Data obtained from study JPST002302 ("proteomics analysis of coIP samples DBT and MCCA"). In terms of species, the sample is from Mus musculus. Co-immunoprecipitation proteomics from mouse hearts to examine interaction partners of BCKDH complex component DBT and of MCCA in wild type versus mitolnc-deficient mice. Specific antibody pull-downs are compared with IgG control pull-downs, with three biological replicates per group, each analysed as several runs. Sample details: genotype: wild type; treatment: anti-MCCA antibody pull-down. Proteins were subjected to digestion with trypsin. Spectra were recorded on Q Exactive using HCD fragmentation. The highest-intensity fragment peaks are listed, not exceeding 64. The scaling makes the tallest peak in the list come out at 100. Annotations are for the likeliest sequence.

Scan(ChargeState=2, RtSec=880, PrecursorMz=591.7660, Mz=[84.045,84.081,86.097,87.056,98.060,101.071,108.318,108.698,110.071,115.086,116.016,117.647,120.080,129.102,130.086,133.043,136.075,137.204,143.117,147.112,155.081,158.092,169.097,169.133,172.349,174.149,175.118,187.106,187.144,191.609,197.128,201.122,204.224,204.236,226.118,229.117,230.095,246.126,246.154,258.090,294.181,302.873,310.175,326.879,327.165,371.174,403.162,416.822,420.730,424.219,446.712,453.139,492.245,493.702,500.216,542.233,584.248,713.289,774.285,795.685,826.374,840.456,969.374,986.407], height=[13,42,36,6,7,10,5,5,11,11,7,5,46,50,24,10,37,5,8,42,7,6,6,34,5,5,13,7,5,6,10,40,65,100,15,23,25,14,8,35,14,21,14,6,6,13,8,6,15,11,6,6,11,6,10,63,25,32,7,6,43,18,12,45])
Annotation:
147.11,y1
310.18,y2
424.22,y3
584.25,y4
713.29,y5
826.37,y6
986.41,y7
493.70,y7^2
542.23,y8^2
197.13,b2
129.10,y1-H2O
130.09,y1-NH3
969.37,y7-NH3
169.13,a2
371.17,internal-PC[Carbamidomethyl]L
403.16,internal-C[Carbamidomethyl]LE
500.22,internal-PC[Carbamidomethyl]LE
774.29,internal-PC[Carbamidomethyl]LEC[Carbamidomethyl]N
84.05,imm E-H2O
84.08,imm K-NH3
86.10,imm L/I
87.06,imm N
133.04,imm C(cam)
136.08,imm Y
Interpretation: VPC[Carbamidomethyl]LEC[Carbamidomethyl]NYK
Match confidence: 99%
PTMs: carbamidomethylation on C3 and carbamidomethylation on C6 | Molecular formula: C50H79N13O16S2 | Matched intensity: 49% | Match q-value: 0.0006 | Source protein: Titin (Ttn, A2ASS6) | Organism: Mus musculus